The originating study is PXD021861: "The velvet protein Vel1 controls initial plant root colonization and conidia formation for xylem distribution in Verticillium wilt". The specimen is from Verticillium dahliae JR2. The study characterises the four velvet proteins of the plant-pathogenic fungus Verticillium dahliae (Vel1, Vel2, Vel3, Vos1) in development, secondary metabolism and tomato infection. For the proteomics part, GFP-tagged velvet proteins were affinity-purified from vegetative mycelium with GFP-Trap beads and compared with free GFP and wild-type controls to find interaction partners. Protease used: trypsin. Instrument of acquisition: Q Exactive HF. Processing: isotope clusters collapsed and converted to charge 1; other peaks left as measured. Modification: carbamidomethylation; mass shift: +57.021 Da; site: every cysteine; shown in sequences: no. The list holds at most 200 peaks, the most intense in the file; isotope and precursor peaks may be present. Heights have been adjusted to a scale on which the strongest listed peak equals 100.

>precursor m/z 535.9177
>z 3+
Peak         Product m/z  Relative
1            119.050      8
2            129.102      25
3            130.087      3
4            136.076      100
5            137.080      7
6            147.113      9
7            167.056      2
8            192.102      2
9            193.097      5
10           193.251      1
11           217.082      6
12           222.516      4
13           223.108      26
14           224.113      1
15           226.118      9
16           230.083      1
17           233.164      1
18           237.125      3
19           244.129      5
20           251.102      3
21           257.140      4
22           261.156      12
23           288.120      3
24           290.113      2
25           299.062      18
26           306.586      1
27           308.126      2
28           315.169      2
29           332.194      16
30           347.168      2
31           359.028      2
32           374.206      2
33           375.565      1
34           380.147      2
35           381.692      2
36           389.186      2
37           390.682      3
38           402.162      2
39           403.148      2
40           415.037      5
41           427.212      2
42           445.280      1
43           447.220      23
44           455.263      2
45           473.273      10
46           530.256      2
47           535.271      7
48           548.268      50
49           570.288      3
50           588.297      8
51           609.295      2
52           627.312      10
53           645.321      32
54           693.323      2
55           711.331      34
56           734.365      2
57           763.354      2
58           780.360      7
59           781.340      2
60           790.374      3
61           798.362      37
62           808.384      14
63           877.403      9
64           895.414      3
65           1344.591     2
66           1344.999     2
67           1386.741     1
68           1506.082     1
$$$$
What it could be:
1. KTGSVDGYSYTDANK (0.99)
PTMs: none
Elemental formula: C68H104N18O27
Monoisotopic mass: 1604.7318 Da
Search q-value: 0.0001
Protein: Cytochrome c (BJF96_g4246, A0A2J8FGF0)
Protein positions: 42-56
Species: Verticillium dahliae
Neutral mass: 1604.731 Da
Order not fixed by the main ion series: K1-S4
Explained peaks:
- y1 +K, 147.11
- y2 +N, 261.16
- y3 +A, 332.19
- y4 +D, 447.22
- y5 +T, 548.27
- y6 +Y, 711.33
- y7 +S, 798.36
- b4, 374.21
- b5 +V, 473.27
- b6 +D, 588.30
- b7 +G, 645.32
- b8 +Y, 808.38
- b9 +S, 895.41
- y1-H2O, 129.10
- y1-NH3, 130.09
- y2-NH3, 244.13
- y3-NH3, 315.17
- y5-H2O, 530.26
- y6-H2O, 693.32
- y6-H2O²⁺, 347.17
- y7-H2O, 780.36
- y7-NH3, 781.34
- y7-H2O²⁺, 390.68
- b5-H2O, 455.26
- b6-H2O, 570.29
- b7-H2O, 627.31
- b8-H2O, 790.37
- b9-H2O, 877.40
- a5, 445.28
- internal TD, 217.08
- internal YS-CO, 223.11
- internal YS, 251.10
- internal TDA, 288.12
- internal GYS-H2O, 290.11
- internal GYS, 308.13
- internal YTD, 380.15
- internal TDAN, 402.16
- imm Y, 136.08
- imm Y+i, 137.08
- internal YS-CO+i, 224.11